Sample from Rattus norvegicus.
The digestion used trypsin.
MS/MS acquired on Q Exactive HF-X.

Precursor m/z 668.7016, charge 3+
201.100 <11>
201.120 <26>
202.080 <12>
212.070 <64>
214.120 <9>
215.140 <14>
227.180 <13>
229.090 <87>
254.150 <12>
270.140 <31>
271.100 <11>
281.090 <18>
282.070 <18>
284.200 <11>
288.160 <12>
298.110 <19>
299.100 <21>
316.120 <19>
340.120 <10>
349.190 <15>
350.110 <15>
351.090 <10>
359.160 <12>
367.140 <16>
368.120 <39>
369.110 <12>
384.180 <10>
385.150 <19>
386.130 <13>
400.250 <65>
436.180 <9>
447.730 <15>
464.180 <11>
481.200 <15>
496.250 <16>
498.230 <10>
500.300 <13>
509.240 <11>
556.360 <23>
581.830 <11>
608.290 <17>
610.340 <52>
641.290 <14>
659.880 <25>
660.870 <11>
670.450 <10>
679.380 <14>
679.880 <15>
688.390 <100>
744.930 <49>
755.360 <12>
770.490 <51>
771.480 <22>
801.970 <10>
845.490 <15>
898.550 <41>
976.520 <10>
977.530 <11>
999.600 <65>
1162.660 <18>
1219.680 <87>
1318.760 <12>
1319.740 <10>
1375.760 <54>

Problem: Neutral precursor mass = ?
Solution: 2003.083 Da, which is the difference m/z − 1.00728 multiplied by 3.

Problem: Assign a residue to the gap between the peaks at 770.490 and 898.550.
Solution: Difference 128.060, in line with glutamine (Q) (residue mass 128.059).

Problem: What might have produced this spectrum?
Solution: NNSSLIGVGYTQTLRPGVK
Certainty: almost certain, 99%

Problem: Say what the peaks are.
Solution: y4 400.25, y5 556.36, y7 770.49, y8 898.55, y9 999.60, y9^2 500.30, y10 1162.66, y10^2 581.83, y11 1219.68, y11^2 610.34, y12 1318.76, y12^2 659.88, y13 1375.76, y13^2 688.39, y14^2 744.93, b2 229.09, b3 316.12, y13-H2O^2 679.38, y13-NH3^2 679.88, b2-NH3 212.07, b3-H2O 298.11, b3-NH3 299.10, b4-H2O 385.15, b4-NH3 386.13, b5-H2O 498.23, a2 201.10, internal-GVG 214.12, internal-TL 215.14, internal-PGV 254.15

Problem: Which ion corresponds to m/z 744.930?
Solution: Ion y14^2 is the peak at m/z 744.930: the last 14 residues (IGVGYTQTLRPGVK), charge 2+.

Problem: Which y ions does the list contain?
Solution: y4, y5, y7, y8, y9, y10, y11, y12, y13 and y14.

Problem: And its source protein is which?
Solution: Non-selective voltage-gated ion channel VDAC2 (Vdac2, P81155), residues 250 to 268; the same sequence is also encoded elsewhere (other genes: 1).

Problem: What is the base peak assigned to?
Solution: m/z 688.390 corresponds to y13^2, i.e. the last 13 residues (GVGYTQTLRPGVK), charge 2+.